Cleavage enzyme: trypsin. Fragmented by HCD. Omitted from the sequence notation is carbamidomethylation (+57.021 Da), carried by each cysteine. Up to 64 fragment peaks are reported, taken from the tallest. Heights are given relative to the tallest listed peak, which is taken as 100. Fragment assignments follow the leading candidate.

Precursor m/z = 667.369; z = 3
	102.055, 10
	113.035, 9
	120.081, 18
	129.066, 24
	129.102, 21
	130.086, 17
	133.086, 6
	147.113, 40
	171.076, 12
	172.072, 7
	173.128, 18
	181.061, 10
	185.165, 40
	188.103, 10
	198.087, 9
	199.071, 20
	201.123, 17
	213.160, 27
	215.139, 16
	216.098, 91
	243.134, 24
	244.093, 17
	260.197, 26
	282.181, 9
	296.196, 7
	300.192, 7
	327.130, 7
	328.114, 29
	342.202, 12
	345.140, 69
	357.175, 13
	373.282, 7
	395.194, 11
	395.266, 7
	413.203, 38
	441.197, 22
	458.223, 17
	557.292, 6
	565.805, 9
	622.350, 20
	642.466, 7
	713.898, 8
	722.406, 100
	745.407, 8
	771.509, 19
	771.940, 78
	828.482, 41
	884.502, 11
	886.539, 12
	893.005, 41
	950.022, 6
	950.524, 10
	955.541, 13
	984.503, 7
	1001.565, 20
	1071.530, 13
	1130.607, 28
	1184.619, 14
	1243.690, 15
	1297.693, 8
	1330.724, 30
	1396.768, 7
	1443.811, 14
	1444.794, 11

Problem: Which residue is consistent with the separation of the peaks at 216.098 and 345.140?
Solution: The match is glutamate (E): gap 129.042, residue mass 129.043.

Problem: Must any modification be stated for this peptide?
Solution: No, none.

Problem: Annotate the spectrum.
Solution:
| m/z | ion |
|---|---|
| 102.055 | imm. E |
| 129.102 | y1-H2O |
| 130.086 | y1-NH3 |
| 147.113 | y1 |
| 173.128 | internal LS-CO |
| 185.165 | internal LV-CO |
| 188.103 | a2 |
| 198.087 | b2-H2O |
| 199.071 | b2-NH3 |
| 201.123 | internal LS |
| 213.160 | internal LV |
| 215.139 | internal EL-CO |
| 216.098 | b2 |
| 243.134 | internal EL |
| 244.093 | internal NE |
| 260.197 | y2 |
| 282.181 | internal VLS-H2O |
| 300.192 | internal VLS |
| 327.130 | b3-H2O |
| 328.114 | b3-NH3 |
| 342.202 | internal ELV |
| 345.140 | b3 |
| 357.175 | internal NEL |
| 373.282 | y3 |
| 441.197 | b4-NH3 |
| 458.223 | b4 |
| 557.292 | b5 |
| 565.805 | y9²⁺ |
| 622.350 | y10²⁺ |
| 642.466 | y5 |
| 713.898 | y12-NH3²⁺ |
| 722.406 | y12²⁺ |
| 771.509 | y6 |
| 771.940 | y13²⁺ |
| 828.482 | y14²⁺ |
| 886.539 | y7 |
| 893.005 | y15²⁺ |
| 950.022 | y16²⁺ |
| 950.524 | y16²⁺ 13C |
| 1001.565 | y8 |
| 1130.607 | y9 |
| 1243.690 | y10 |
| 1330.724 | y11 |
| 1443.811 | y12 |

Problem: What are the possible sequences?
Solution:
  TNELVLSLEDDERLLLK [0.99]

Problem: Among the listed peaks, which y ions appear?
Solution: y1, y2, y3, y5, y6, y7, y8, y9, y10, y11, y12, y13, y14, y15 and y16.